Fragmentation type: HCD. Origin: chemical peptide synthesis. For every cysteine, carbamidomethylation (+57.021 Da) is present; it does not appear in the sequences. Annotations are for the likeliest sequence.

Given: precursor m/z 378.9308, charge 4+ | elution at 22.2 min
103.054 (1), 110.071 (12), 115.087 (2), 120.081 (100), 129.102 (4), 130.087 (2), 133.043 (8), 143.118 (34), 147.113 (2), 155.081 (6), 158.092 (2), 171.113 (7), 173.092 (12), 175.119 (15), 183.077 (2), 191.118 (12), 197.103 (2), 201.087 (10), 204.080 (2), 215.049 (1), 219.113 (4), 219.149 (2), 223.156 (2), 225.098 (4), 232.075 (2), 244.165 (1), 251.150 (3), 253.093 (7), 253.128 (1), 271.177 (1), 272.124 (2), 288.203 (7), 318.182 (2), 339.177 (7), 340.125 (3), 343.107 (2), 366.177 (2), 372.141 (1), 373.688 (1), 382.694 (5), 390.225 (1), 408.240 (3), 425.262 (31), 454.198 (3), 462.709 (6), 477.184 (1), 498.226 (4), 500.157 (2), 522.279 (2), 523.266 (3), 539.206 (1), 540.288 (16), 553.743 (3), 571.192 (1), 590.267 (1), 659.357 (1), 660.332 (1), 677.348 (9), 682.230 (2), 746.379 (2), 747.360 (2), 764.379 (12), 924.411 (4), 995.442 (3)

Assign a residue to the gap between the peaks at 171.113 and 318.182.
The separation is 147.069, consistent with phenylalanine (F) at residue mass 147.068.

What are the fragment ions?
175.12 y1 +R, 288.20 y2 +L, 425.26 y3 +H, 540.29 y4 +D, 677.35 y5 +H, 339.18 y5^2+, 764.38 y6 +S, 382.69 y6^2+, 924.41 y7 +C, 462.71 y7^2+, 995.44 y8 +A, 498.23 y8^2+, 171.11 b2 +AV, 318.18 b3 +F, 158.09 y1-NH3, 271.18 y2-NH3, 408.24 y3-NH3, 522.28 y4-H2O, 523.27 y4-NH3, 747.36 y6-NH3, 373.69 y6-H2O^2+, 454.20 y7-NH3^2+, 553.74 y9-H2O^2+, 143.12 a2, 173.09 internal-AE-CO, 183.08 internal-AE-H2O, 191.12 internal-FA-CO, 197.10 internal-SH-CO, 201.09 internal-AE, 204.08 internal-AC-CO, 219.11 internal-FA, 223.16 internal-HL-CO, 225.10 internal-SH, 232.08 internal-AC, 251.15 internal-HL, 253.09 internal-HD, 272.12 internal-AEA, 340.13 internal-SHD, 366.18 internal-DHL, 477.18 internal-SHDH, 500.16 internal-CSHD, 110.07 H immonium, 120.08 F immonium, 133.04 C(cam) immonium

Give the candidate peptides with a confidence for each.
AVFAEACSHDHLR 0.99

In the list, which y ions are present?
y1, y2, y3, y4, y5, y6, y7 and y8.

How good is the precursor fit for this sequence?
Theory gives m/z 378.9308; the error is then +0.1 ppm.

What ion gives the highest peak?
Ion F immonium is the peak at m/z 120.081: the immonium ion of phenylalanine.